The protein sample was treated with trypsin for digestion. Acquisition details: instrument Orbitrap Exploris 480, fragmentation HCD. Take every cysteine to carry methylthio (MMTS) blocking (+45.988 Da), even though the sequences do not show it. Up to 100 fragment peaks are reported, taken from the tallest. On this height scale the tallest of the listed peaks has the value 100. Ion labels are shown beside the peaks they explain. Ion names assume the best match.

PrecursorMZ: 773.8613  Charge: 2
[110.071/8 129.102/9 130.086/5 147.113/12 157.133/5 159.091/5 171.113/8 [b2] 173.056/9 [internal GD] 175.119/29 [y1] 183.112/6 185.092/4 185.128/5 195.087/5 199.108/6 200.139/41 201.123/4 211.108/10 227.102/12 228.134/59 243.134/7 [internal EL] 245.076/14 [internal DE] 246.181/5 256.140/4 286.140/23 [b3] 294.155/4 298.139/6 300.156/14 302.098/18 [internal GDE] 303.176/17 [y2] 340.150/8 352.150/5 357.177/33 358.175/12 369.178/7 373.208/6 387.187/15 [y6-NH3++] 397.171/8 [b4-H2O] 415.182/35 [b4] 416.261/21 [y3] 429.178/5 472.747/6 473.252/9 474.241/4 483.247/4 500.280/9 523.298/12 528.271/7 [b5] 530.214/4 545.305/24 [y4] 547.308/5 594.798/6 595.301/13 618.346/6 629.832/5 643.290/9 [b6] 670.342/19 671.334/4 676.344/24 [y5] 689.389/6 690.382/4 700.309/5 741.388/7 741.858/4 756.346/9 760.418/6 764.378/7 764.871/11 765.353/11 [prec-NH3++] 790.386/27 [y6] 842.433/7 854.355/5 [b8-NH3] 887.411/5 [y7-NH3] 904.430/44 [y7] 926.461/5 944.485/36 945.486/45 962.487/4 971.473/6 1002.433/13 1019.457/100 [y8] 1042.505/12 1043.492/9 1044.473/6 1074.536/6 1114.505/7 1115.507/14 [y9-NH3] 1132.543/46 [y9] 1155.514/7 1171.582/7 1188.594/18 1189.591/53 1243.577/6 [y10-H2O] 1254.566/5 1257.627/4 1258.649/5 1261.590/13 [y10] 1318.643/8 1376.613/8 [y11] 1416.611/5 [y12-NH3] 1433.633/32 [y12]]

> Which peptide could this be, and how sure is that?
IGDELDNNMELQR (near certain)

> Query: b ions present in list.
b2, b3, b4, b5 and b6.